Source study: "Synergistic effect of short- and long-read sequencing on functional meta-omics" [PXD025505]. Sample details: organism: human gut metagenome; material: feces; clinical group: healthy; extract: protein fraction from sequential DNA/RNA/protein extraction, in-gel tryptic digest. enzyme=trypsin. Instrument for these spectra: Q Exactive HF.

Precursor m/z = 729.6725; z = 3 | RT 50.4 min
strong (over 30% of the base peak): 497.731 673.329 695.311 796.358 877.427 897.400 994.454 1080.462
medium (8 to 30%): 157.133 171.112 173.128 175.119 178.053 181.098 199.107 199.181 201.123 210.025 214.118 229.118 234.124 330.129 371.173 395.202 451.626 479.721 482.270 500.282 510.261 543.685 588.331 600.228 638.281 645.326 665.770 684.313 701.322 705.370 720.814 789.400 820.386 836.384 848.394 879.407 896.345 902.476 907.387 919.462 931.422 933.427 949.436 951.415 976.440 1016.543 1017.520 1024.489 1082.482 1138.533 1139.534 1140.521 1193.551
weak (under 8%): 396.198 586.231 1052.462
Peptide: LASTHYYDELPTTGNEYGR (prob. 0.98)
Formula: C96H139N25O34
Calculated mass: 2185.9916 Da
Precursor mass error: +1.8 ppm
Matched intensity: 53%
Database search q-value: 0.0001
Precursor neutral mass: 2185.996 Da
Residues whose order the peaks leave open: L1-H5, N15-E16, Y17-G18
Explained peaks: y1 at 175.119; y3 at 395.202; y5 at 638.281; y6 at 695.311; y7 at 796.358; y8 at 897.400; y9 at 994.454; y9(2+) at 497.731; b5 at 510.261; b6 at 673.329; b7 at 836.384; b8 at 951.415; b9 at 1080.462; b10 at 1193.551; y8-H2O at 879.407; y9-H2O at 976.440; y16-H2O(2+) at 949.436; a2 at 157.133; a5 at 482.270; a9 at 1052.462; PT-CO internal at 171.112; PT-H2O internal at 181.098; PT internal at 199.107
Likely co-fragmented peptide: LYHSEAFTVNFGDTEEAKK (3+), giving b6 at 701.322; y6 at 705.370; b7 at 848.394; y8 at 877.427; y9 at 1024.489; y10 at 1138.533